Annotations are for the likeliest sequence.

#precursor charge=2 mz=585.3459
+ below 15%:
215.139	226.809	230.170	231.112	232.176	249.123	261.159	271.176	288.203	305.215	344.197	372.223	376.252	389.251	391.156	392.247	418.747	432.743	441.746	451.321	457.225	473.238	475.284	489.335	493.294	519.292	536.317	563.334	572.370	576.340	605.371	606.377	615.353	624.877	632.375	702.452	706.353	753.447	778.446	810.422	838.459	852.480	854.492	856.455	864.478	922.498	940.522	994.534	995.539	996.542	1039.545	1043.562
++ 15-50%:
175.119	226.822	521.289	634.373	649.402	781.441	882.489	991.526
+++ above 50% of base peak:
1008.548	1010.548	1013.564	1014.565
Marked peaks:
  634.373 b3
  175.119 y1
  781.441 b4
  649.402 y5
  521.289 b2
  882.489 b5
  864.478 b5-18
  271.176 y2-17
  288.203 y2
  576.340 parent-18^2
  372.223 y3-17
  778.446 y6
  753.447 a4
  606.377 a3
  392.247 b1
  519.292 y4-17
  493.294 a2
  389.251 y3
  305.215 whole tag
  536.317 y4
  854.492 a5
  632.375 y5-17
Likeliest peptide: (+304.21)-SELFTLR
Assignment confidence: 99%
Lower-ranked matches: none found
Modifications: a TMTpro tag on the N-terminus; Monoisotopic mass: 1168.6777 Da; Precursor mass error: -0.4 ppm; Matched intensity: 35%; Bonds covered: 6 of 6; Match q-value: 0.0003; Protein's organism: Bdellovibrio bacteriovorus; Measured neutral mass: 1168.677 Da; Residues the ladder does not order: none

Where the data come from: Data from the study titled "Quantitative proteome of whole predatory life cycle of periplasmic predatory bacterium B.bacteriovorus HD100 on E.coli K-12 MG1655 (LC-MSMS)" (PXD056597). Biological source: Bdellovibrio bacteriovorus HD100. Sample details: strain: HD100 and K-12 MG1655; material: cell pellet; genotype: wild type; medium: Ca/HEPES buffer. Digestion of the proteins employed trypsin. The instrument in this experiment was Orbitrap Fusion Lumos.